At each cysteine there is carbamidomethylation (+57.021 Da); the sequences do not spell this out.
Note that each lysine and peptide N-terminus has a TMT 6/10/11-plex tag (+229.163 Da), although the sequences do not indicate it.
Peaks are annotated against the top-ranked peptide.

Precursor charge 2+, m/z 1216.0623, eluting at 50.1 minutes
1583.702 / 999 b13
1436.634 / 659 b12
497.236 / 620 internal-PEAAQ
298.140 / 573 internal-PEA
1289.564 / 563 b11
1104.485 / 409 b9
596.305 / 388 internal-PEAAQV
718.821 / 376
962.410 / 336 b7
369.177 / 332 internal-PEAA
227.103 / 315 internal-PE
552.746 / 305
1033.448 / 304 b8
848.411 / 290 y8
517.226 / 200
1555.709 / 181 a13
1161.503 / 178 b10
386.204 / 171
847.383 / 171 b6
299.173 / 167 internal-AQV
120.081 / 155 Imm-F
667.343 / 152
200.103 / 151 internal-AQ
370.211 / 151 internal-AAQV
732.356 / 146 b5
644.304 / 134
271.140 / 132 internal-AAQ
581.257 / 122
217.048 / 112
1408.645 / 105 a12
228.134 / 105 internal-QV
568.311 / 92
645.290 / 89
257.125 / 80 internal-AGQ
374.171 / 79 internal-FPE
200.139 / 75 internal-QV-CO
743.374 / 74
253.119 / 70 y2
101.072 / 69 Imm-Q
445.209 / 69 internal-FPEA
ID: LCGGDDDAAGQFFPEAAQVAY
Estimated confidence: high, 99%
Lower-ranked matches: nothing close
PTMs: only the fixed ones
Share of listed intensity explained: 81%
Bonds covered: 10 of 20
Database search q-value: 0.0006
Measured neutral mass: 2430.110 Da
Order taken from the database: L1-D5, P14-V19, A20-Y21

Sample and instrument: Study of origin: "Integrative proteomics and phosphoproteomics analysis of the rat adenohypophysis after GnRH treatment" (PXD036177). The sample was obtained from Rattus norvegicus. The sample: material: adenohypophysis; multiplexed conditions: negative control and GnRH (gonadorelin) treated. Protein cleavage by trypsin. Peptides were fragmented with HCD and the spectra were recorded on Q Exactive HF.